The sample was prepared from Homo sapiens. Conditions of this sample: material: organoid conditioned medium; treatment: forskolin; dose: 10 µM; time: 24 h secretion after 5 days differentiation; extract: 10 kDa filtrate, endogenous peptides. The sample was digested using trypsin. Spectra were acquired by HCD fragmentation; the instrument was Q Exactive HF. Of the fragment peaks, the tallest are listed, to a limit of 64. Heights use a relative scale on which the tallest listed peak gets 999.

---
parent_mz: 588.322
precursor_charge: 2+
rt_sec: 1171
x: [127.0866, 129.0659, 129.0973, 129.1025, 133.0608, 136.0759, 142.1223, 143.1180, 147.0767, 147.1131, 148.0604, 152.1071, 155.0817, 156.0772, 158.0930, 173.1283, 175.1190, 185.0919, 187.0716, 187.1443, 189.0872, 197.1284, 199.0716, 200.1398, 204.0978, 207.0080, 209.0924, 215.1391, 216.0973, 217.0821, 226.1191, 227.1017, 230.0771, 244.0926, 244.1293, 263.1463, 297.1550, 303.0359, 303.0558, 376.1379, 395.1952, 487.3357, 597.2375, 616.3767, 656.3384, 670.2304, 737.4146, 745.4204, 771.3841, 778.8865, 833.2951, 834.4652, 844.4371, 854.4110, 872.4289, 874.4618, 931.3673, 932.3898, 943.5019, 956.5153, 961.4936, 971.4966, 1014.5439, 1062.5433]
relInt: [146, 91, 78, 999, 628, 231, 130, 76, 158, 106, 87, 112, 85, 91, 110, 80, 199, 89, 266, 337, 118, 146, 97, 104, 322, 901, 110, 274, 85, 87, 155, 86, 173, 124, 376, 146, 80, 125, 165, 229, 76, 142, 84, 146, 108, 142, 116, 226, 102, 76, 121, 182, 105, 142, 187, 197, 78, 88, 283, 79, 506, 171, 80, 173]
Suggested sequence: LTSEEEARLK (90%)
Mods: none
Molecular formula: C49H86N14O19
Calculated mass: 1174.6194 Da
Intensity explained: 28%
Backbone bonds with an ion: 7 of 9
Peak identities:
y1-H2O 129.10
y8 961.49
a2 187.14
b2 215.14
y6 745.42
y7 874.46
y9 1062.54
y5 616.38
b2-H2O 197.13
y4 487.34
y1 147.11